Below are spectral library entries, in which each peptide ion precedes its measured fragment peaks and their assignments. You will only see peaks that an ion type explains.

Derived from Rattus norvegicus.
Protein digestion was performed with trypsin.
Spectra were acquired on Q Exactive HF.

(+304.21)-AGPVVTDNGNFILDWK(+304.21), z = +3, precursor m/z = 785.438
120.081	344	imm(F)
159.092	105	imm(W)
201.123	61	int(VT)
217.082	49	int(TD)
305.214	145	cleaved tag
331.125	53	int(TDN)
348.256	59	a(1)
376.252	146	b(1)
433.273	150	b(2)
451.320	771	y(1)
530.326	51	b(3)
601.399	165	a(4)
629.395	850	b(4)
637.399	532	y(2)
700.468	103	a(5)
728.463	999	b(5)
752.426	536	y(3)
811.501	69	b(6)-H2O
829.511	284	b(6)
865.510	614	y(4)
944.538	224	b(7)
978.596	172	y(5)
1058.581	117	b(8)
1115.602	348	b(9)
1229.645	158	b(10)
1359.692	150	b(11)-NH3
1376.714	516	b(11)
Match confidence: 0.99